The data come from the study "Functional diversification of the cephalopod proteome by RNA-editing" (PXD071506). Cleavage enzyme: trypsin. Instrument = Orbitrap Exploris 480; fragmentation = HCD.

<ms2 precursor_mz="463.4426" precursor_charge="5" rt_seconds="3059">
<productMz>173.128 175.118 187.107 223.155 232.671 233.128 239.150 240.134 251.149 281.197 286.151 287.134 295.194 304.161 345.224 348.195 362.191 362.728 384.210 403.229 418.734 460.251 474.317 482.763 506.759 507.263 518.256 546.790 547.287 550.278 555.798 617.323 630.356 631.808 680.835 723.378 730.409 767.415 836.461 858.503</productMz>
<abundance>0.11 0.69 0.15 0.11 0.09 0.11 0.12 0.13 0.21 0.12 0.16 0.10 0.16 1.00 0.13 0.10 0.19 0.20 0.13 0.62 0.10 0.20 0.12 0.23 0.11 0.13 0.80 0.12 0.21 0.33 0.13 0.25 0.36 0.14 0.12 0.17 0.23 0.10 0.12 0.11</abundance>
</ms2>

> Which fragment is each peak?
175.118 [y1 +R], 304.161 [y2 +E], 403.229 [y3 +V], 518.256 [y4 +D], 617.323 [y5 +V], 730.409 [y6 +L], 858.503 [y7 +K], 546.790 [y9^2 +SM(ox)], 723.378 [b6], 362.191 [b6^2], 836.461 [b7 +L], 418.734 [b7^2], 482.763 [b8^2 +Q], 547.287 [b9^2 +E], 286.151 [y2-H2O], 287.134 [y2-NH3], 239.150 [b2-H2O], 240.134 [b2-NH3], 223.155 [int(HL-CO)], 251.149 [int(HL)]

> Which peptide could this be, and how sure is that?
1. KQLESHLQEQSM(ox)KLVDVER [0.99]

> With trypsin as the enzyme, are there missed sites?
Missed cleavages: 2; C-terminal to K1 and K13.

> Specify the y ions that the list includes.
y1, y2, y3, y4, y5, y6, y7 and y9.